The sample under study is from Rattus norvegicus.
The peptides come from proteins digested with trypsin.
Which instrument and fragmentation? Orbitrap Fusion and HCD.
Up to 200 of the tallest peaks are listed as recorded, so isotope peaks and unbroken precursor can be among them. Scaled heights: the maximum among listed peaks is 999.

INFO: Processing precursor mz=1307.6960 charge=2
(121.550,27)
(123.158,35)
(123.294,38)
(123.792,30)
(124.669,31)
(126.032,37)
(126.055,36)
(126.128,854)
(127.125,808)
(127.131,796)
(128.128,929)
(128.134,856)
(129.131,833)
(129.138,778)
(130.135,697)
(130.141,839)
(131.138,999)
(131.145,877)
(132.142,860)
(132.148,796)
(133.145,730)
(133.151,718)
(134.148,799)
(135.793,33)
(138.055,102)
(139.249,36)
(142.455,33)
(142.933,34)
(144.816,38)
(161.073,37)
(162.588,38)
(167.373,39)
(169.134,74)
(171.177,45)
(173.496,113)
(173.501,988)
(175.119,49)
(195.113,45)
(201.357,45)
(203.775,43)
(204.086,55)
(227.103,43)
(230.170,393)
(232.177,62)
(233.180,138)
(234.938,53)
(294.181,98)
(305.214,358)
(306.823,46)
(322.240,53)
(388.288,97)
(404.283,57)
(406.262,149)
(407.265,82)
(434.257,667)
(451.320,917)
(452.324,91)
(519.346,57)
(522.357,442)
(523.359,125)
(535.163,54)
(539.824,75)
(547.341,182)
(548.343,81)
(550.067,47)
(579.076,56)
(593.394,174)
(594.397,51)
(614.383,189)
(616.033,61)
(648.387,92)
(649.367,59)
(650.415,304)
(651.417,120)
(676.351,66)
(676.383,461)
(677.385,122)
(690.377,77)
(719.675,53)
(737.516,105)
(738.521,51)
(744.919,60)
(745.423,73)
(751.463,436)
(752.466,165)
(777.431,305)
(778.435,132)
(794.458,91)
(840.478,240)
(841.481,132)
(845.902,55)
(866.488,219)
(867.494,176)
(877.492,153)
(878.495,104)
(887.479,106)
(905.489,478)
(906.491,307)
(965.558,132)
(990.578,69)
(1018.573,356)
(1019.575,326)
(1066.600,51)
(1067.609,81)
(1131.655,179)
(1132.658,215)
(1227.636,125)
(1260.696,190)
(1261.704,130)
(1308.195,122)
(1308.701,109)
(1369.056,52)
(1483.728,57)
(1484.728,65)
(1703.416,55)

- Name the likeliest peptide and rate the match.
  [TMTpro]-ELETQLLEQC[Carbamidomethyl]TVDTGAAK[TMTpro] (99%)

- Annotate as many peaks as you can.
  126.128 tag reporter; 127.125 tag reporter; 127.131 tag reporter; 128.128 tag reporter; 128.134 tag reporter; 129.131 tag reporter; 129.138 tag reporter; 130.135 tag reporter; 130.141 tag reporter; 131.138 tag reporter; 131.145 tag reporter; 132.142 tag reporter; 132.148 tag reporter; 133.145 tag reporter; 133.151 tag reporter; 134.148 tag reporter; 305.214 intact tag; 406.262 a1; 407.265 a1 13C; 434.257 b1; 451.320 y1; 452.324 y1 13C; 519.346 a2; 522.357 y2; 523.359 y2 13C; 547.341 b2; 548.343 b2 13C; 593.394 y3; 594.397 y3 13C; 648.387 a3; 650.415 y4; 651.417 y4 13C; 676.383 b3; 677.385 b3 13C; 751.463 y5; 752.466 y5 13C; 777.431 b4; 778.435 b4 13C; 866.488 y6; 867.494 y6 13C; 877.492 a5; 878.495 a5 13C; 887.479 b5-H2O; 905.489 b5; 906.491 b5 13C; 965.558 y7; 990.578 a6; 1018.573 b6; 1019.575 b6 13C; 1066.600 y8; 1131.655 b7; 1132.658 b7 13C; 1260.696 b8; 1261.704 b8 13C; 1483.728 y11; 1484.728 y11 13C

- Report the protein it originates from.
  Actin related protein 10 (Actr10, A0A8I6A8R4), residues 174 to 191.

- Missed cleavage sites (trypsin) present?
  No site was missed.

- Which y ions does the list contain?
  y1, y2, y3, y4, y5, y6, y7, y8 and y11.